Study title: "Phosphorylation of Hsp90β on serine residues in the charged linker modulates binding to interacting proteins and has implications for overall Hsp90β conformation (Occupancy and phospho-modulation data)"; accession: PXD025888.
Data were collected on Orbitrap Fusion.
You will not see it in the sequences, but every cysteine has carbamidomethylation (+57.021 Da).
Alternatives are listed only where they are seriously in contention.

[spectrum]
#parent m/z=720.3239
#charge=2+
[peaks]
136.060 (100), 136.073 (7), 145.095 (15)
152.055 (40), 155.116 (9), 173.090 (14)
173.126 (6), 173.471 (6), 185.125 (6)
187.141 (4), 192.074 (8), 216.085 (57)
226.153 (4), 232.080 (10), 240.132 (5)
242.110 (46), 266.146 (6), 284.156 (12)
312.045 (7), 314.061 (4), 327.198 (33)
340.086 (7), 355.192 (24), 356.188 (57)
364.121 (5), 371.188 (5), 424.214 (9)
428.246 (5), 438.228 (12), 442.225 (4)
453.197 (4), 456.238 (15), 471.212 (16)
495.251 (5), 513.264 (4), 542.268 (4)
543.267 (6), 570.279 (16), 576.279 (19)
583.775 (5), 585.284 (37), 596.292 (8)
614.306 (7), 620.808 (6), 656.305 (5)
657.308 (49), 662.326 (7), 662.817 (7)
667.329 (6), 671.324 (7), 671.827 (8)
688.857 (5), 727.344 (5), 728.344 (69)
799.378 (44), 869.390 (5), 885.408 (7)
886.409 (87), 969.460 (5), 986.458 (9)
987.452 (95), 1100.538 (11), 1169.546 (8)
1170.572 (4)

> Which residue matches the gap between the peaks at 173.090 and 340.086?
The match is serine (S) with phosphorylation: gap 166.996, residue mass 166.998.

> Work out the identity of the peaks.
mz,ion
185.125,y(1) +R[+10.0083]
356.188,y(3) +GN
471.212,y(4) +D
570.279,y(5) +V
657.308,y(6) +S
728.344,y(7) +A
799.378,y(8) +A
886.409,y(9) +S
987.452,y(10) +T
1100.538,y(11) +L
173.090,b(2) +TA
340.086,b(3) +S[+79.9663]
453.197,y(4)-H2O
869.390,y(9)-NH3
969.460,y(10)-H2O
542.268,y(11)-NH3 2+
1169.546,y(12)-H3PO4
585.284,y(12)-H3PO4 2+
620.808,y(13)-H3PO4 2+
242.110,b(3)-H3PO4
355.192,b(4)-H3PO4
456.238,b(5)-H3PO4
543.267,b(6)-H3PO4
614.306,b(7)-H3PO4
986.458,b(11)-H3PO4
145.095,a(2)
671.324,precursor-H3PO4 2+
671.827,precursor-H3PO4 2+ isotope

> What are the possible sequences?
  TAS[+79.9663]LTSAASVDGNR[+10.0083] (confidence 99%)

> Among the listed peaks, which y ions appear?
y1, y3, y4, y5, y6, y7, y8, y9, y10 and y11.

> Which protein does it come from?
Protein NDRG2 (NDRG2, Q9UN36), residues 330 to 343.

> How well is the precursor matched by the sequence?
The deviation from the calculated m/z of 720.3237 is +0.3 ppm.